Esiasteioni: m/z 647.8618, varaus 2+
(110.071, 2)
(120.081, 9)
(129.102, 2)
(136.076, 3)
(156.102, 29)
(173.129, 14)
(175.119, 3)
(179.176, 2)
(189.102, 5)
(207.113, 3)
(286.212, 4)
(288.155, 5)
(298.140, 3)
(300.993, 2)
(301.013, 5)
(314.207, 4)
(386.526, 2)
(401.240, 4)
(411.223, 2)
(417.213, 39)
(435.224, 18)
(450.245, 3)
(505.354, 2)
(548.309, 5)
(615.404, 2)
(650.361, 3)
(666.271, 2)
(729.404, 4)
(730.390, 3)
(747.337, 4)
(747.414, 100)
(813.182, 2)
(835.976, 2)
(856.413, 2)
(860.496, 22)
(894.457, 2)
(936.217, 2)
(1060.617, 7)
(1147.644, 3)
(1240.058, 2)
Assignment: FSK(lac)LPTVFQR (fairly confident, 90%)
Modified residues: lactylation on K3
Mass error: +0.7 ppm
Matched intensity: 73%
Cleavages seen: 7 of 9
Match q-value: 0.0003
Residues whose order the peaks leave open: T6-V7, F8-Q9
Fragment ions: 120.081 is imm F, 175.119 is y1, 207.113 is a2, 286.212 is int. K(lac)L-28, 288.155 is int. SK(lac), 314.207 is int. K(lac)L, 401.240 is int. SK(lac)L, 417.213 is b3-18, 435.224 is b3, 450.245 is y3, 548.309 is b4, 650.361 is y5, 729.404 is y6-18, 730.390 is y6-17, 747.414 is y6, 860.496 is y7, 1060.617 is y8, 1147.644 is y9

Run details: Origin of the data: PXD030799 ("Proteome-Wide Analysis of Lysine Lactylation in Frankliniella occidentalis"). Source organism: Frankliniella sp. BIOUG14947-G11. Survey of lysine lactylation across the proteome of the western flower thrips, a vector of plant viruses. Whole thrips proteins were digested and lactylated peptides were enriched with an anti-lactyllysine antibody; there are no experimental groups. The sample: material: whole insect; extract: anti-lactyllysine immunoaffinity enrichment. The proteins had been digested by trypsin. Instrument used: Q Exactive HF. Fragmentation used: HCD.